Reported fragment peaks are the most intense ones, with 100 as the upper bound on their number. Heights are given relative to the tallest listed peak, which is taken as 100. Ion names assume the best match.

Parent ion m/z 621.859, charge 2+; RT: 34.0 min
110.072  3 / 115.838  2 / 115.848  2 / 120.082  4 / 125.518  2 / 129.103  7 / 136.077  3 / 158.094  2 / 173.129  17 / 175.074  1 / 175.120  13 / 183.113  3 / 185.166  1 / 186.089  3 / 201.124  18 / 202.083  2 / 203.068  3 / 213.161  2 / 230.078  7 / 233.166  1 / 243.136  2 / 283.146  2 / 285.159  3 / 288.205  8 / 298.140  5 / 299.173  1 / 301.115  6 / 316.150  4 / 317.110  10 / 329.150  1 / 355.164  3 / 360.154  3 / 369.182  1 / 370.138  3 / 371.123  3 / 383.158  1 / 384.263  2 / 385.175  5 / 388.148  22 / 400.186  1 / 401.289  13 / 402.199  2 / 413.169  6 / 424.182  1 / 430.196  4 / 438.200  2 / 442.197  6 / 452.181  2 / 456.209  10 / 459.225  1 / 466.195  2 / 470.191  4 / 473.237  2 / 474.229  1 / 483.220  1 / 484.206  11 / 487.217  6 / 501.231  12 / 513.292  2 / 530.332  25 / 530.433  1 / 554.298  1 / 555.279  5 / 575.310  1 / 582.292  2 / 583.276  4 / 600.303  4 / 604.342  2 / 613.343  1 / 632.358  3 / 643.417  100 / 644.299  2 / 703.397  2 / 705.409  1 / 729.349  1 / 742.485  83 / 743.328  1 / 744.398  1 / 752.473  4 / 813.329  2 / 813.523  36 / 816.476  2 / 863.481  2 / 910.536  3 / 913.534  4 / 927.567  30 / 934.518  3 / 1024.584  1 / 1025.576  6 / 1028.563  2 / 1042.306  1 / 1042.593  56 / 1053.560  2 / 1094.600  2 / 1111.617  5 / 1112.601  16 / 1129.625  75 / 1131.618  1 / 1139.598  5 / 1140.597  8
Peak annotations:
- y1 +R, 175.12
- y2 +I, 288.21
- y3 +I, 401.29
- y4 +E, 530.33
- y5 +L, 643.42
- y6 +V, 742.49
- y7 +A, 813.52
- y8 +N, 927.57
- y9 +D, 1042.59
- y10 +S, 1129.63
- b2 +IS, 201.12
- b3 +D, 316.15
- b4 +N, 430.20
- b5 +A, 501.23
- b6 +V, 600.30
- y1-NH3, 158.09
- y3-NH3, 384.26
- y8-NH3, 910.54
- y9-H2O, 1024.58
- y9-NH3, 1025.58
- y9-NH3^2, 513.29
- y10-H2O, 1111.62
- y10-NH3, 1112.60
- b2-H2O, 183.11
- b3-H2O, 298.14
- b4-NH3, 413.17
- b5-H2O, 483.22
- b5-NH3, 484.21
- b6-H2O, 582.29
- b6-NH3, 583.28
- a2, 173.13
- a4, 402.20
- a5, 473.24
- parent-NH3^2, 613.34
- internal-VL-CO, 185.17
- internal-NA, 186.09
- internal-DN-CO, 202.08
- internal-SD, 203.07
- internal-VL, 213.16
- internal-DN, 230.08
- internal-LE, 243.14
- internal-NAV, 285.16
- internal-DNA, 301.12
- internal-SDN, 317.11
- internal-SDNA, 388.15
- internal-DNAV, 400.19
Peptide call: ISDNAVLEIIR - 99%
Intensity explained: 81%
Protein's organism: Nitratidesulfovibrio vulgaris
Neutral mass: 1241.703 Da

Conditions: Species listed for the study: Nitratidesulfovibrio vulgaris str. Hildenborough and Methanococcus maripaludis S2. Recorded for this sample: material: whole cells; medium: CCMA medium, anaerobic, 37 °C; time: stationary phase. Digestion protease: trypsin. For these measurements the instrument was Orbitrap Exploris 480 and fragmentation was done by HCD.